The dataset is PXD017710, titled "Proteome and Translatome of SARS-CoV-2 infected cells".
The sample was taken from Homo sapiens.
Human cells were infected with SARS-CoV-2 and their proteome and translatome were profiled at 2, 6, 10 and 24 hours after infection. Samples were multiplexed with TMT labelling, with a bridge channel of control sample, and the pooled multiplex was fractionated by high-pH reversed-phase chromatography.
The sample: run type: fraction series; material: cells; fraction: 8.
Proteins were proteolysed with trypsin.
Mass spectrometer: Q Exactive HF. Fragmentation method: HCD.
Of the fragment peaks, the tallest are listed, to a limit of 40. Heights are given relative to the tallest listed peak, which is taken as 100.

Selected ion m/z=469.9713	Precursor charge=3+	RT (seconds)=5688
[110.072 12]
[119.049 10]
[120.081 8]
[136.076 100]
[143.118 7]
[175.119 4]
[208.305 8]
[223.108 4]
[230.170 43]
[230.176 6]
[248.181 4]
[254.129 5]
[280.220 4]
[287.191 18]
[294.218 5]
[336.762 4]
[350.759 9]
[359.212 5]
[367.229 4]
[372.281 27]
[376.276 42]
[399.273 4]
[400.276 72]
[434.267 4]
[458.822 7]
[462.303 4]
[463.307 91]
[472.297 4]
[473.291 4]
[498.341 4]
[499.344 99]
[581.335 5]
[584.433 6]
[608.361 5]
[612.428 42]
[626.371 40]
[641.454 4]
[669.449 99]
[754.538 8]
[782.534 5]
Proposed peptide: [+229.1629]-GLVLGIYSK[+229.1629] - high
Mods: a TMT 6/10/11-plex tag on the N-terminus and a TMT 6/10/11-plex tag on K9
Elemental formula: C61[13C]8H116N12[15N]2O16
Calculated mass: 1406.8903 Da
Precursor error: +1.3 ppm
Explained intensity: 84%
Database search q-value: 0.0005
Organism: Homo sapiens
Residues whose order the peaks leave open: none
Matched peaks:
136.076: immonium Y
230.170: whole tag
287.191: b(1)
372.281: a(2)
376.276: y(1)
400.276: b(2)
463.307: y(2)
499.344: b(3)
584.433: a(4)
608.361: y(3)-H2O
612.428: b(4)
626.371: y(3)
641.454: a(5)
669.449: b(5)
754.538: a(6)
782.534: b(6)